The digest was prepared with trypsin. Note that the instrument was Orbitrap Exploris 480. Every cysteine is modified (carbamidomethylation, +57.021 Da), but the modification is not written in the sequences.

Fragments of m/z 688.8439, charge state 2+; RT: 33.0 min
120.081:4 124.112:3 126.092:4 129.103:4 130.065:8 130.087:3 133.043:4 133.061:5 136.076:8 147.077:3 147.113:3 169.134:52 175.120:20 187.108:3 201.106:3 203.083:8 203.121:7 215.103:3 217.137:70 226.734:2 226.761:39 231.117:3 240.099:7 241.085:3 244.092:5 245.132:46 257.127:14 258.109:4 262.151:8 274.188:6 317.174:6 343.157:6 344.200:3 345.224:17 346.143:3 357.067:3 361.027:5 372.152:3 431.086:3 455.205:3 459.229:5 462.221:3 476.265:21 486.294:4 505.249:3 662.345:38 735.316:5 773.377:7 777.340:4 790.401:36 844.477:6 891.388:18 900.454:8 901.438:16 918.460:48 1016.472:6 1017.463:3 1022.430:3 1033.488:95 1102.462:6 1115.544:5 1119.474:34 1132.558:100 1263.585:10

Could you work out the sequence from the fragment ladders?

The precursor's neutral mass is 1375.673 Da, given m/z 688.8439 and charge 2+.

y series, read from the C-terminus, starting from water plus a proton (19.018):
y1 175.120: +156.102 = R
y2 274.188: +99.068 = V
y3 345.224: +71.036 = A
y4 476.265: +131.041 = M
y5 662.345: +186.080 = W
y6 790.401: +128.056 = Q
y7 918.460: +128.059 = Q
y8 1033.488: +115.028 = D
y9 1132.558: +99.070 = V
y10 1263.585: +131.027 = M
Spacing between the final y ion and MH+: 113.10 = L/I

From the N-terminus, the b series, with one proton (1.007) as its origin:
b2 245.132: +244.125 = perhaps F + P, or L/I + M (order unknown)
b3 344.200: +99.068 = V
b4 459.229: +115.029 = D

The spectrum matches LMVDQQWMAVR, whose calculated mass is 1375.674 Da. The ladders do not distinguish L from I.

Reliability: 0.99
Matched peaks: 175.120 (y1) | 187.108 (internal VD-CO) | 203.083 (internal MA) | 203.121 (internal MV-CO) | 215.103 (internal VD) | 217.137 (a2) | 231.117 (internal MV) | 244.092 (internal DQ) | 245.132 (b2) | 274.188 (y2) | 344.200 (b3) | 345.224 (y3) | 346.143 (internal MVD) | 372.152 (internal DQQ) | 459.229 (b4) | 476.265 (y4) | 662.345 (y5) | 773.377 (y6-NH3) | 790.401 (y6) | 918.460 (y7) | 1016.472 (y8-NH3) | 1033.488 (y8) | 1115.544 (y9-NH3) | 1132.558 (y9) | 1263.585 (y10)